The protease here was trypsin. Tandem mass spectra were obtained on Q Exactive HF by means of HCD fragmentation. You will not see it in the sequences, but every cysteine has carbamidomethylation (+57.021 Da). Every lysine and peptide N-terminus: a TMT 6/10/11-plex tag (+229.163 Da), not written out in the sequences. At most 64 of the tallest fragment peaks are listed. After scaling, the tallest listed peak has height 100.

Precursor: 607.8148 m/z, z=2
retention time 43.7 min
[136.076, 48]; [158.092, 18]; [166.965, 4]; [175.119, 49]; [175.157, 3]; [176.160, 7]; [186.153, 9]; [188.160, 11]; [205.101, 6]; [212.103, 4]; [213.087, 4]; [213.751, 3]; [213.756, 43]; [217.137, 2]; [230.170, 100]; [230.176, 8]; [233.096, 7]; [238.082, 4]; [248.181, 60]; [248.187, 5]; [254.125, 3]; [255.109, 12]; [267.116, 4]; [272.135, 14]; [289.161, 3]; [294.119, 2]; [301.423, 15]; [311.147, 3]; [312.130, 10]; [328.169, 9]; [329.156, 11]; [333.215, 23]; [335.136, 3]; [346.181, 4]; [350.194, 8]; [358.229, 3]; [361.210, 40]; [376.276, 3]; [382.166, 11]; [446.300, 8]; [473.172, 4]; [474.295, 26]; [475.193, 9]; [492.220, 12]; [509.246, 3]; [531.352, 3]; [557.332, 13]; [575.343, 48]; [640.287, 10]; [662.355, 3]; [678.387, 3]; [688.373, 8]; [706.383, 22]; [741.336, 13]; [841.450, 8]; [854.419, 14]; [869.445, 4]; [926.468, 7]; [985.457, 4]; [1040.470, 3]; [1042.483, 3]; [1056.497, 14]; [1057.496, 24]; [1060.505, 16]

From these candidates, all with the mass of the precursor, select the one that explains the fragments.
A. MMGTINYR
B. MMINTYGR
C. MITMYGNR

Final answer: C, MITMYGNR.

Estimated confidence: 0.99
Annotated peaks:
imm Y	136.076
y1-NH3	158.092
y1	175.119
internal-TM-CO	205.101
whole tag	230.170
internal-TM	233.096
y2-NH3	272.135
y2	289.161
y5-NH3++	312.130
y3-NH3	329.156
a1	333.215
internal-YGN	335.136
y3	346.181
b1	361.210
a2	446.300
b2	474.295
y4-NH3	492.220
y4	509.246
b3-H2O	557.332
b3	575.343
y5	640.287
a4	678.387
b4-H2O	688.373
b4	706.383
y6	741.336
a5	841.450
y7	854.419
b5	869.445
b6	926.468